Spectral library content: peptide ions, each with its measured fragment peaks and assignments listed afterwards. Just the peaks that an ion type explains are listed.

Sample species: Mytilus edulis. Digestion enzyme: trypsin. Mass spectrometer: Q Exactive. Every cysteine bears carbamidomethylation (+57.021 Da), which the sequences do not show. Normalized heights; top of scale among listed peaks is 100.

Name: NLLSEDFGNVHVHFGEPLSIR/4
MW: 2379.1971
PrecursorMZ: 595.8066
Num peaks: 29
173.128 11 int(LS-CO)
175.119 13 y1
183.113 14 int(LS-H2O)
189.087 15 int(SE-CO)
200.139 95 a2
201.124 14 int(LS)
217.081 26 int(SE)
228.134 30 b2
237.135 23 int(VH)
332.108 10 int(SED)
341.218 23 b3
521.260 8 int(HVHF)
528.285 24 y9++
585.369 90 y5
646.346 30 y11++
714.404 8 y6
771.437 47 y7
781.415 24 y14++
781.914 32 y14++ isotope
854.945 25 y15++
855.451 29 y15++ isotope
912.461 14 y16++
912.965 28 y16++ isotope
918.509 64 y8
976.989 14 y17++
1020.484 15 y18++
1055.559 100 y9
1154.622 40 y10
1291.692 13 y11
Estimated probability: 0.99

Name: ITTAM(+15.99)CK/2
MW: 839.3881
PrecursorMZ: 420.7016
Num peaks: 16
74.061 38 imm. T
84.081 19 imm. K-NH3
86.097 100 imm. L/I
129.102 25 y1-H2O
130.086 4 y1-NH3
147.113 6 y1
187.145 23 a2
215.138 4 b2
307.144 7 y2
390.182 4 y3-CH4SO
454.177 5 y3
525.214 7 y4
562.265 19 y5-CH4SO
626.263 17 y5
663.316 4 y6-CH4SO
727.308 14 y6
Estimated probability: 0.99

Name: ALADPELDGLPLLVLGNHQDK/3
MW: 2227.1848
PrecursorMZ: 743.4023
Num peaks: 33
157.133 70 a2
183.149 10 int(LP-CO)
185.128 49 b2
199.108 16 int(PE-CO)
211.144 13 int(LP)
227.102 30 int(PE)
256.165 9 b3
286.139 14 int(LDG)
300.155 4 int(LAD)
324.226 5 int(LPL)
340.187 19 int(PEL)
342.129 13 int(DPE)
371.192 8 b4
423.296 9 int(PLLV)
455.214 30 int(DPEL)
512.233 5 int(PELDG)
527.256 12 y4
617.348 17 y11++
625.320 23 int(PELDGL)
681.296 12 y6-NH3
698.318 52 y6
794.379 15 y7-NH3
811.403 56 y7
893.443 5 y8-NH3
910.474 41 y8
995.506 5 b10
1023.561 20 y9
1136.630 4 y10
1216.670 21 y11-NH3
1233.695 100 y11
1403.808 10 y13
1404.805 15 y13 isotope
1518.831 4 y14
Estimated probability: 0.99

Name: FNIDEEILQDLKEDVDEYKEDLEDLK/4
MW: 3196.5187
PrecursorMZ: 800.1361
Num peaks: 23
234.123 17 a2
245.093 18 b2-NH3
260.196 45 y2
262.118 100 b2
357.174 21 int(LQD)
374.118 58 int(DEE)
473.197 14 b4-NH3
487.202 41 int(IDEE)
617.351 22 y5
732.380 22 y6
861.417 49 y7
903.456 21 y22+++
989.517 25 y8
990.987 21 y16++
1048.502 17 y17++
1104.013 20 y18-NH3++
1112.524 15 y18++
1152.569 19 y9
1169.065 17 b19++
1169.572 41 b19++ isotope
1282.607 14 b21-NH3++
1396.635 17 y11
1495.703 16 y12
Estimated probability: 0.99